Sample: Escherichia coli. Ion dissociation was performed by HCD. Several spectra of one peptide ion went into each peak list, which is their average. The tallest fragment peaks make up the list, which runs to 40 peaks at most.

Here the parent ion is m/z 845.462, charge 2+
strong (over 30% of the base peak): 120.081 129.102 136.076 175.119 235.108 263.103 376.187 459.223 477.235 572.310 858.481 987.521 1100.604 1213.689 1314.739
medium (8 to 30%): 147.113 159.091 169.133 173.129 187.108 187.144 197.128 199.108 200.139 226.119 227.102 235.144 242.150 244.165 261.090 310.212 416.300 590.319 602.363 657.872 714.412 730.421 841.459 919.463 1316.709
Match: DFLTLLEQQGELKR - 0.99
Residues whose order the peaks leave open: D1-F2, G10-E11, L12-K13
Marked peaks: {"175.119": "y1", "416.300": "y3", "602.363": "y5", "730.421": "y6", "858.481": "y7", "987.521": "y8", "1100.604": "y9", "1213.689": "y10", "1314.739": "y11", "657.872": "y11^2+", "714.412": "y12^2+", "263.103": "b2", "376.187": "b3", "477.235": "b4", "590.319": "b5", "841.459": "y7-NH3", "459.223": "b4-H2O", "572.310": "b5-H2O", "235.108": "a2", "120.081": "F immonium"}